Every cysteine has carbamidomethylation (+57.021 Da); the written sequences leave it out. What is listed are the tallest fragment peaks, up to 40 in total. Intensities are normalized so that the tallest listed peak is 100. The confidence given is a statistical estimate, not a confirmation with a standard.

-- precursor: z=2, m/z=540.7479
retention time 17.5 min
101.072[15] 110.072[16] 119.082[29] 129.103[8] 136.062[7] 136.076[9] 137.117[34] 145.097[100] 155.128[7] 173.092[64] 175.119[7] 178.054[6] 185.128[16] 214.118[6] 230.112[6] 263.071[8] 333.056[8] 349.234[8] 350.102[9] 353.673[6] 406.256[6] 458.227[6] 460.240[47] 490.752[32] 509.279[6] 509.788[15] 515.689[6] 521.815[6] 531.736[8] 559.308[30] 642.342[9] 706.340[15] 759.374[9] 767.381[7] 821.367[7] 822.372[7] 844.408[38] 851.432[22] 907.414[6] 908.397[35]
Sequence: TASDM(+15.99)VSTSR(+10.01)
Reliability: confident
Modifications: oxidation on M5 and a heavy SILAC label on R10
Elemental formula: C34[13C]6H71N9[15N]4O19S
Calculated monoisotopic mass: 1079.4793 Da
Precursor mass error: +1.8 ppm
Matched intensity: 58%
Protein: 26S proteasome non-ATPase regulatory subunit 12 (PSMD12, O00232)
Measured neutral mass: 1079.481 Da
Order not shown by the fragments: T1-A2, S7-S9
Assignments:
185.128	y1 +R(+10.01)
460.240	y4 +STS
559.308	y5 +V
706.340	y6 +M(+15.99)
353.673	y6 2+
821.367	y7 +D
908.397	y8 +S
173.092	b2 +TA
642.342	y6-CH4SO
844.408	y8-CH4SO
145.097	a2
531.736	prec-H2O 2+
263.071	DM(+15.99) internal
350.102	SDM(+15.99) internal
822.372	y7 M+1

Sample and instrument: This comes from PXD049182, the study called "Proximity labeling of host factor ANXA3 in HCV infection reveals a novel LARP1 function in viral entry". Experimental condition: organism: Homo sapiens; hepatitis C virus; strain: Huh7.5; material: cell lysate streptavidin pull-down; extract: biotinylated proteins, streptavidin enrichment, in-gel trypsin digest. The proteins had been digested by trypsin. MS/MS on Q Exactive, fragmentation by HCD.